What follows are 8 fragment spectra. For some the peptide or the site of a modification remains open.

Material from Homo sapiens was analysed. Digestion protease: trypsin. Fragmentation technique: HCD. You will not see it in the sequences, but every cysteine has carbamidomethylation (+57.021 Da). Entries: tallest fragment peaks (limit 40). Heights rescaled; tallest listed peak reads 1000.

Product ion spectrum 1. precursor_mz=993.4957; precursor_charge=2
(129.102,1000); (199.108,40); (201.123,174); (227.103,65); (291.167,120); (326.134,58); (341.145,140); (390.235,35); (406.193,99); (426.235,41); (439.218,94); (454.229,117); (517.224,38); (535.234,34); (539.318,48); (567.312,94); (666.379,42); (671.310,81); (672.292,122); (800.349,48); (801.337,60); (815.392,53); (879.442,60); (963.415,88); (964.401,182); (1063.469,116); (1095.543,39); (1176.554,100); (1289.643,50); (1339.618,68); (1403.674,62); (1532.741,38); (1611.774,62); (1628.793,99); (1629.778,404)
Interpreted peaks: 291.167 y3, 406.193 y4, 535.234 y5, 672.292 y6, 801.337 y7, 964.401 y8, 1063.469 y9, 1176.554 y10, 1289.643 y11, 1403.674 y12, 1629.778 y14, 815.392 y14++, 879.442 y15++, 129.102 y1-H2O, 517.224 y5-H2O, 1611.774 y14-H2O, 201.123 a2, 199.108 internal PE-CO, 227.103 internal PE, 341.145 internal PEN, 454.229 internal PENL, 567.312 internal PENLL, 666.379 internal PENLLV
First choice: DIKPENLLVYEHQ(deam)DGSK (confidence 0.99)

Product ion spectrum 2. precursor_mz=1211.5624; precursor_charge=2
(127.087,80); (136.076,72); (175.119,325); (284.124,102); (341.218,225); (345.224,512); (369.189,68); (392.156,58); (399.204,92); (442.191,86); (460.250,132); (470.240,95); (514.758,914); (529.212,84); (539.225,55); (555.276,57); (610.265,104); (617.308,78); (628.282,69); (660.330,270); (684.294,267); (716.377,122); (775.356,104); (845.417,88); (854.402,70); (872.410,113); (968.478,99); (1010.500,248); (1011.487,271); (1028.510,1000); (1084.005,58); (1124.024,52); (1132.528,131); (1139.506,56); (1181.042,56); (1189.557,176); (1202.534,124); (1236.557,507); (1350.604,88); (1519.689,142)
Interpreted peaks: 175.119 y1, 345.224 y3, 460.250 y4, 660.330 y6, 775.356 y7, 1028.510 y9, 1084.005 y19++, 1132.528 y20++, 1010.500 y9-H2O, 1011.487 y9-NH3, 628.282 y11-NH3++, 392.156 b4-NH3, 539.225 b5-NH3, 610.265 b6-NH3, 1202.534 p-NH3++, 369.189 internal DPR, 399.204 internal PPGF, 470.240 internal PPGFA, 617.308 internal PPGFAF, 684.294 internal PRDAED
First choice: (carb)-NPPGFAFVEFEDPRDAEDAVR as its M+1 isotope (confidence 0.90)

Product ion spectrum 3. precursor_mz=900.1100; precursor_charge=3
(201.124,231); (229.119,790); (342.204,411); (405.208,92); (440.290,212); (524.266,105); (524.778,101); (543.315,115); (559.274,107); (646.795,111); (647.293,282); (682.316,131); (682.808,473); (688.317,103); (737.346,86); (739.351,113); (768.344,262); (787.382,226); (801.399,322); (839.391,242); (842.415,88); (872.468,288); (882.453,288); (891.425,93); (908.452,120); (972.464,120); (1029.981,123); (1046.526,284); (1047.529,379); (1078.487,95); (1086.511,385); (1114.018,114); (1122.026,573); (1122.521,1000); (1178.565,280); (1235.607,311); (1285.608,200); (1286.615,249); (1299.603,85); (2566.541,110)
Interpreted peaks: 405.208 y3, 768.344 y6, 839.391 y7, 1285.608 y11, 1086.511 y19++, 1122.026 y20++, 1178.565 y21++, 229.119 b2, 342.204 b3, 201.124 a2, 1122.521 y20++ iso1, 1286.615 y11 iso1
First choice: VEILANDQGNRTTPSYVAFTDTER as its M+1 isotope (confidence 0.35) / VEILANDQGN(deam)RTTPSYVAFTDTER (confidence 0.30) / VEILANDQ(deam)GNRTTPSYVAFTDTER (confidence 0.10) / VEIIANDQ(deam)GNRTTPSYVAFTDTER (confidence 0.10)

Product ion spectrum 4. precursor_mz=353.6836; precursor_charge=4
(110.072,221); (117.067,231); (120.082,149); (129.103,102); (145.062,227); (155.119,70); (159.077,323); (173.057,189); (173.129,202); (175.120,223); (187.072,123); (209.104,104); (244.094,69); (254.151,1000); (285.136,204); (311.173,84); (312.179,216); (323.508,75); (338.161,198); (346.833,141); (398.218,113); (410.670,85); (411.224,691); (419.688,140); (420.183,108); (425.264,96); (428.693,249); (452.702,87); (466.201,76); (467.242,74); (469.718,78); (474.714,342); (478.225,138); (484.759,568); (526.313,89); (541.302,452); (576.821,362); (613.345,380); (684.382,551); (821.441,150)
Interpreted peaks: 175.120 y1, 312.179 y2, 425.264 y3, 526.313 y4, 613.345 y5, 684.382 y6, 821.441 y7, 411.224 y7++, 484.759 y8++, 323.508 y8+++, 541.302 y9++, 576.821 y10++, 145.062 b2, 117.067 a2, 159.077 internal AS, 173.057 internal GN(deam), 187.072 internal N(deam)A, 209.104 internal HA, 244.094 internal GN(deam)A, 285.136 internal FH, 398.218 internal LFH, 110.072 imm(H), 120.082 imm(F)
First choice: SGN(deam)ALFHASTLHR (confidence 0.99)

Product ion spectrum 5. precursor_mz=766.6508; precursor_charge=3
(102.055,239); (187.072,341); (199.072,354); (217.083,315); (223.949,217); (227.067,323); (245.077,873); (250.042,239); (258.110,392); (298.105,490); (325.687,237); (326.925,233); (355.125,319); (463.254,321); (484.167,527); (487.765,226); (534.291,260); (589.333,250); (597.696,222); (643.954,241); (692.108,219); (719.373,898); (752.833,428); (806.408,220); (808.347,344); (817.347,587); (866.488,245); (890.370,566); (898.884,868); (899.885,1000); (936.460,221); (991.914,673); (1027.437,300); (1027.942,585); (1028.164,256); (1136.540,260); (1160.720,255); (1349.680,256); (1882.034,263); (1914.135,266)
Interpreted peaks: 463.254 y5, 534.291 y6, 719.373 y8, 1136.540 y12, 752.833 y15++, 817.347 y16++, 898.884 y17++, 991.914 y19++, 1027.437 y20++, 245.077 b2, 808.347 y16-H2O++, 890.370 y17-NH3++, 227.067 b2-H2O, 298.105 b3-H2O, 355.125 b4-H2O, 484.167 b5-H2O, 102.055 a1, 217.083 a2, 187.072 internal DA, 258.110 internal AGE, 1027.942 y20++ iso1
First choice: EDAGEYECHASN(deam)SQGQASASAK (confidence 0.65) / EDAGEYECHASNSQ(deam)GQASASAK (confidence 0.25)
The fragments leave the site open.

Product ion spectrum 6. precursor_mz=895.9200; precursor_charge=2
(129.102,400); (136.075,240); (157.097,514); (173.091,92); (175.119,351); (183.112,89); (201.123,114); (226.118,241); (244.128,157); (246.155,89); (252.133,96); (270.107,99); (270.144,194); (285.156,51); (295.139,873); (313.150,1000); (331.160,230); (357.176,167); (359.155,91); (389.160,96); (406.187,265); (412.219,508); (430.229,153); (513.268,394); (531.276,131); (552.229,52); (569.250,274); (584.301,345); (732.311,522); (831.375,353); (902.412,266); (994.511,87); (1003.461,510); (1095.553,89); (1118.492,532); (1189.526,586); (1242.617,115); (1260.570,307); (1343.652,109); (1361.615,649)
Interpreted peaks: 175.119 y1, 246.155 y2, 406.187 y3, 569.250 y4, 732.311 y5, 831.375 y6, 902.412 y7, 1003.461 y8, 1118.492 y9, 1189.526 y10, 1260.570 y11, 1361.615 y12, 157.097 b1, 244.128 b2, 331.160 b3, 430.229 b4, 531.276 b5, 389.160 y3-NH3, 552.229 y4-NH3, 226.118 b2-H2O, 313.150 b3-H2O, 412.219 b4-H2O, 513.268 b5-H2O, 584.301 b6-H2O, 129.102 a1, 173.091 internal TA, 183.112 internal VT-H2O, 201.123 internal VT, 359.155 internal TAAD, 136.075 imm(Y)
First choice: (carb)-LSSVTAADTAVYYCAR (confidence 0.99)

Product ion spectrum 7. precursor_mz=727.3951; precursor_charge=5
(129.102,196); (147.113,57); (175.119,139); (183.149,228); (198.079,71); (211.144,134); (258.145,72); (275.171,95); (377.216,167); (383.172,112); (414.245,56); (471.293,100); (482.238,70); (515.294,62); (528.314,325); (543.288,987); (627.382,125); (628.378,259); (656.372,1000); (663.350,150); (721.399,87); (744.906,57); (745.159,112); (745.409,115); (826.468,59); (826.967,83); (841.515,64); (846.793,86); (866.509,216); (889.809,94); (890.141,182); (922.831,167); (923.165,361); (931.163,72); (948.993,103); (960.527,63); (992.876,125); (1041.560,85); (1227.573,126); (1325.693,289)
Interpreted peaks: 147.113 y1, 275.171 y2, 471.293 y4, 528.314 y5, 627.382 y6, 841.515 y8, 1325.693 y12, 663.350 y12++, 846.793 y23+++, 889.809 y24+++, 922.831 y25+++, 960.527 y26+++, 992.876 y27+++, 414.245 b4, 543.288 b5, 656.372 b6, 377.216 b7++, 866.509 b8, 931.163 b25+++, 129.102 y1-H2O, 258.145 y2-NH3, 515.294 a5, 628.378 a6, 183.149 internal IP-CO, 211.144 internal IP, 890.141 y24+++ iso1, 923.165 y25+++ iso1
First choice: RSLGEIPIVESEIKKEAGELKPEEEITVGPVQK as its M+1 isotope (confidence 0.90)

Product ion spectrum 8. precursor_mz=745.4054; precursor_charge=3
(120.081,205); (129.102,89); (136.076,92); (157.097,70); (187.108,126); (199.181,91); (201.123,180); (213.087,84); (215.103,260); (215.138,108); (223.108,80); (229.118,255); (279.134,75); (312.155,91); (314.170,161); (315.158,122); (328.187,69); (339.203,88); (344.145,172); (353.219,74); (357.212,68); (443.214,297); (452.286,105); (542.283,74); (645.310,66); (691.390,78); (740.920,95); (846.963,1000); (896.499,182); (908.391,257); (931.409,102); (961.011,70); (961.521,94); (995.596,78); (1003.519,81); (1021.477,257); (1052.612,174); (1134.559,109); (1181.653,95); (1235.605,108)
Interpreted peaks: 691.390 y13++, 740.920 y14++, 846.963 y16++, 896.499 y17++, 215.103 b2, 328.187 b3, 443.214 b4, 542.283 b5, 129.102 y1-H2O, 187.108 a2, 312.155 internal DVP, 314.170 internal LEA, 344.145 internal DID
First choice: VDIDVPDVN(deam)LEAPEGKLKGPK (confidence 0.90)